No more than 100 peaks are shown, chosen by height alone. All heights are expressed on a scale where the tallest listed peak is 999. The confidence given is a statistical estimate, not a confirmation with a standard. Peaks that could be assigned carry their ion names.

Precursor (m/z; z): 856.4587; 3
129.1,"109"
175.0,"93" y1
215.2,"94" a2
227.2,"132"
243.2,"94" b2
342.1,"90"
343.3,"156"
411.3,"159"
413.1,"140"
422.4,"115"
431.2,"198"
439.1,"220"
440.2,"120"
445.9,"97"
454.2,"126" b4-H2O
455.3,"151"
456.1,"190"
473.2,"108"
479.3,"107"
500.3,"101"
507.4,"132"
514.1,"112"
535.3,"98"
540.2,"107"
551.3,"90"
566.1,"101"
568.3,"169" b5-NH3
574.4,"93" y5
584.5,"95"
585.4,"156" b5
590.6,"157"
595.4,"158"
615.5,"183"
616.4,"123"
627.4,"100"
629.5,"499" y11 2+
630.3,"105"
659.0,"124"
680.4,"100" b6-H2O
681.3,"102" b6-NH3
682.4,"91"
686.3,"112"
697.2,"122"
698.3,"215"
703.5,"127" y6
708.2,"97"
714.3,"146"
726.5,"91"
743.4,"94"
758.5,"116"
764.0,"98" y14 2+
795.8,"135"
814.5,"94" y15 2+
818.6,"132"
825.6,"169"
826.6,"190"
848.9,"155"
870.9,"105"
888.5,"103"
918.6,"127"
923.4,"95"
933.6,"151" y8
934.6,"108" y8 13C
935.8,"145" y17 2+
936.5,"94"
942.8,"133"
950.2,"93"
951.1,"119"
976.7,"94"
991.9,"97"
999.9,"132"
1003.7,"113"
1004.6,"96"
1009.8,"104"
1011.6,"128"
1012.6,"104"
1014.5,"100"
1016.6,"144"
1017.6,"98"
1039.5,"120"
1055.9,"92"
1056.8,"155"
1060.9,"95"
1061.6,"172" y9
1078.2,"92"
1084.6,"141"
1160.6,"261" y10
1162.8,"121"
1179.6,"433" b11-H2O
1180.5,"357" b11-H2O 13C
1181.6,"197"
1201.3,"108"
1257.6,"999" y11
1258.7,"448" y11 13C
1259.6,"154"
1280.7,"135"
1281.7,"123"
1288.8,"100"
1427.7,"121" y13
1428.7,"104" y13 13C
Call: LEDNLLIETVGIPVQDDEKGITR, 0.99
Modifications: none
Elemental formula: C111H187N29O40
Precursor error: +2.0 ppm
Bonds covered: 13 of 22
Protein match: Radical SAM superfamily protein (At2g39670, F4IVY6)

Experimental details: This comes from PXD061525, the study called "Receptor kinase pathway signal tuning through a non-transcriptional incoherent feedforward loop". Derived from Arabidopsis thaliana. Proteolytic enzyme: trypsin. Instrument for these spectra: Orbitrap Fusion. The fragment scans are low resolution (about ±0.5 m/z).